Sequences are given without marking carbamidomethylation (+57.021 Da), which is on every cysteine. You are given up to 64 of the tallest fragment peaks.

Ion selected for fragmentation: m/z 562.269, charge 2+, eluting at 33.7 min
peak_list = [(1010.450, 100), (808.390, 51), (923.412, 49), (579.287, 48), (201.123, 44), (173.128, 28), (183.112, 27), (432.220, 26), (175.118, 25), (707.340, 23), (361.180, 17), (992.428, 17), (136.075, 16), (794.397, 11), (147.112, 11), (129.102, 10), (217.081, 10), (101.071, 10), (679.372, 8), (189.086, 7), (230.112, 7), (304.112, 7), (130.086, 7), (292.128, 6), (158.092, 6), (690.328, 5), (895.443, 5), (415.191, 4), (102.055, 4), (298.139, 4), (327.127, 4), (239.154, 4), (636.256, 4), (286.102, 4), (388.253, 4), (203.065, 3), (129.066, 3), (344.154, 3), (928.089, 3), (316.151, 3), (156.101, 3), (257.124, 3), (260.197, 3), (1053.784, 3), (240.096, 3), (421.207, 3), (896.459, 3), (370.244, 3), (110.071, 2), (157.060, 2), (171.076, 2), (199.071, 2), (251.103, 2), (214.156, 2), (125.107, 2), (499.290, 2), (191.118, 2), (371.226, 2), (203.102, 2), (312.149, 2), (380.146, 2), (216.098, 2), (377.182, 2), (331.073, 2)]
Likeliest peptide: ISDTQFAGER
Confidence: 90%
Runners-up: none
Mods: none; Formula: C47H74N14O18; Explained intensity: 79%; Bond coverage: 8 of 9; Protein match: Alanine--tRNA ligase (HMPREF9195_02221, A0AA87TFK0); Protein positions: 66-75; Residues whose order the peaks leave open: G8-E9
Marked peaks:
- 175.118: y1
- 361.180: y3
- 432.220: y4
- 579.287: y5
- 707.340: y6
- 808.390: y7
- 923.412: y8
- 1010.450: y9
- 201.123: b2
- 316.151: b3
- 158.092: y1-17
- 344.154: y3-17
- 415.191: y4-17
- 690.328: y6-17
- 992.428: y9-18
- 183.112: b2-18
- 298.139: b3-18
- 173.128: a2
- 129.066: internal AG
- 189.086: internal DT-28
- 199.071: internal DT-18
- 203.065: internal SD
- 217.081: internal DT
- 230.112: internal TQ
- 286.102: internal SDT-18
- 304.112: internal SDT
- 377.182: internal TQF
- 101.071: immonium Q
- 102.055: immonium E
Probable co-eluting peptide: EVTDYQQIK (2+), giving y1 147.112, y2 260.197, y3 388.253, y5 679.372, y6 794.397, y7 895.443

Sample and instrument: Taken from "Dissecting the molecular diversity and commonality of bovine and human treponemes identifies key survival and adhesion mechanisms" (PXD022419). Recorded for this sample: material: cell pellet. The digest was prepared with trypsin. Analysis was carried out on Q Exactive.